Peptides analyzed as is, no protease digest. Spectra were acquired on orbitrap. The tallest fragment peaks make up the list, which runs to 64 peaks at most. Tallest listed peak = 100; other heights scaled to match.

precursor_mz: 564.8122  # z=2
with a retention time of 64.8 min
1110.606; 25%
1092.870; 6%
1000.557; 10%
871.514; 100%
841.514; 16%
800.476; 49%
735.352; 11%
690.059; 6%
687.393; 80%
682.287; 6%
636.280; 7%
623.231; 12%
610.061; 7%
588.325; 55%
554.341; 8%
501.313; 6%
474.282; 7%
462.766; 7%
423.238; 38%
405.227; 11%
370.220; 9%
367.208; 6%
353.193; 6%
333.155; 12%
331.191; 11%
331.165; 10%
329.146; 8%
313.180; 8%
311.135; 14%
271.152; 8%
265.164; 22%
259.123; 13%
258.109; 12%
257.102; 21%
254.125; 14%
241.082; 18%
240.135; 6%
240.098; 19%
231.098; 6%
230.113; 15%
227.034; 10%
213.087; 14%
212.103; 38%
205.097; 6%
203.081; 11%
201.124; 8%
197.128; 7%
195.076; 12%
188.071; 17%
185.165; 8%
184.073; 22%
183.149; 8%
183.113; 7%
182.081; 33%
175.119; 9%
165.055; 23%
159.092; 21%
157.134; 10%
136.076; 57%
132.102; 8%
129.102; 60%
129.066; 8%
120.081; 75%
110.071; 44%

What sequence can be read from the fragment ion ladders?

The precursor at m/z 564.8122, charge 2+, has a neutral mass of 1127.610 Da.

y ions, from the C-terminus, starting at water plus a proton (19.018):
y1 205.097: +186.079 = W
y3 474.282: +269.185 = possibly L/I + R (order not shown)
y4 588.325: +114.043 = N
y5 687.393: +99.068 = V
y6 800.476: +113.083 = L/I
y7 871.514: +71.038 = A
y8 1000.557: +129.043 = E
Taking the last y ion from MH+ leaves 128.06 = Q

b series | from N-terminus | start H+ (1.007):
b2 258.109: +257.102 = possibly A + W, or E + Q (order not shown)
b3 329.146: +71.037 = A

These steps get as far as QEALVN{269.185}W, leaving the gaps open. L = Leu or Ile.

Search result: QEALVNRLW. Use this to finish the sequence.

- RL: calculated 269.185, observed 269.185
Total: 1127.609 Da calculated, 1127.610 Da from the precursor.

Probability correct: 0.99
Fragment assignments:
W immonium 159.092
y1+ 205.097
a2+ 230.113
b2-H2O+ 240.098
b2-NH3+ 241.082
b2+ 258.109
b3-H2O+ 311.135
b3+ 329.146
int VNR 370.220
b8++ 462.766
y3+ 474.282
y4+ 588.325
y5+ 687.393
y6+ 800.476
y7+ 871.514
y8+ 1000.557